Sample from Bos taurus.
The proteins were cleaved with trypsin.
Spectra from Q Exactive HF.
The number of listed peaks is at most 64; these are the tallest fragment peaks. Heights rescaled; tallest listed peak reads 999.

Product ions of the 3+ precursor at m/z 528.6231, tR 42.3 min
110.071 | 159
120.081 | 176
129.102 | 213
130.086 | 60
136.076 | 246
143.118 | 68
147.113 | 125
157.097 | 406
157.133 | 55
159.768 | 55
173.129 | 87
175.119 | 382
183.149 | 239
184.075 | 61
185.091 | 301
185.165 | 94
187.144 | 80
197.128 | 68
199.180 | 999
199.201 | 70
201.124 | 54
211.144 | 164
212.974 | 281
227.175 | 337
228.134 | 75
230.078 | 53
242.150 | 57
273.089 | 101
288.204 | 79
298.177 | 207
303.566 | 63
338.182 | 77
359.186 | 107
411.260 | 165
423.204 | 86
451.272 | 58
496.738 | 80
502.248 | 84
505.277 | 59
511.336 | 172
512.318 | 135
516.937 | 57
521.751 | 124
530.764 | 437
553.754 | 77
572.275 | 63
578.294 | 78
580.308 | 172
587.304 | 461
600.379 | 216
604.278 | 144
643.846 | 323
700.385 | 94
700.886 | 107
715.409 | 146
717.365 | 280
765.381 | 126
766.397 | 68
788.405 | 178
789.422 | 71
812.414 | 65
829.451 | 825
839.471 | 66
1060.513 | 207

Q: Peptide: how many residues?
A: 14 residues in total.

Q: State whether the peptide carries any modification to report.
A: Yes, the peptide bears deamidation on Q11.

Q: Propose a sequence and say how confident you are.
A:
1. SPILLGSQAHQ[+0.9840]IYR (confidence 99%)

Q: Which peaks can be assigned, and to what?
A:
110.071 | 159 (H immonium)
120.081 | 176 (unknown)
129.102 | 213 (unknown)
130.086 | 60 (unknown)
136.076 | 246 (Y immonium)
143.118 | 68 (unknown)
147.113 | 125 (unknown)
157.097 | 406 (a2)
157.133 | 55 (unknown)
159.768 | 55 (unknown)
173.129 | 87 (unknown)
175.119 | 382 (y1)
183.149 | 239 (PI-CO internal)
184.075 | 61 (unknown)
185.091 | 301 (b2)
185.165 | 94 (unknown)
187.144 | 80 (unknown)
197.128 | 68 (unknown)
199.180 | 999 (IL-CO internal)
199.201 | 70 (unknown)
201.124 | 54 (unknown)
211.144 | 164 (PI internal)
212.974 | 281 (unknown)
227.175 | 337 (IL internal)
228.134 | 75 (unknown)
230.078 | 53 (unknown)
242.150 | 57 (unknown)
273.089 | 101 (unknown)
288.204 | 79 (unknown)
298.177 | 207 (b3)
303.566 | 63 (unknown)
338.182 | 77 (y2)
359.186 | 107 (y5 2+)
411.260 | 165 (b4)
423.204 | 86 (unknown)
451.272 | 58 (y3)
496.738 | 80 (unknown)
502.248 | 84 (y8 2+)
505.277 | 59 (unknown)
511.336 | 172 (unknown)
512.318 | 135 (unknown)
516.937 | 57 (unknown)
521.751 | 124 (y9-H2O 2+)
530.764 | 437 (y9 2+)
553.754 | 77 (unknown)
572.275 | 63 (unknown)
578.294 | 78 (y10-H2O 2+)
580.308 | 172 (y4)
587.304 | 461 (y10 2+)
600.379 | 216 (unknown)
604.278 | 144 (unknown)
643.846 | 323 (y11 2+)
700.385 | 94 (y12 2+)
700.886 | 107 (y12 2+ isotope)
715.409 | 146 (unknown)
717.365 | 280 (y5)
765.381 | 126 (unknown)
766.397 | 68 (unknown)
788.405 | 178 (y6)
789.422 | 71 (unknown)
812.414 | 65 (unknown)
829.451 | 825 (unknown)
839.471 | 66 (unknown)
1060.513 | 207 (y9)

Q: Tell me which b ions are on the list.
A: b2, b3 and b4.

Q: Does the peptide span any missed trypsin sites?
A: No missed cleavages.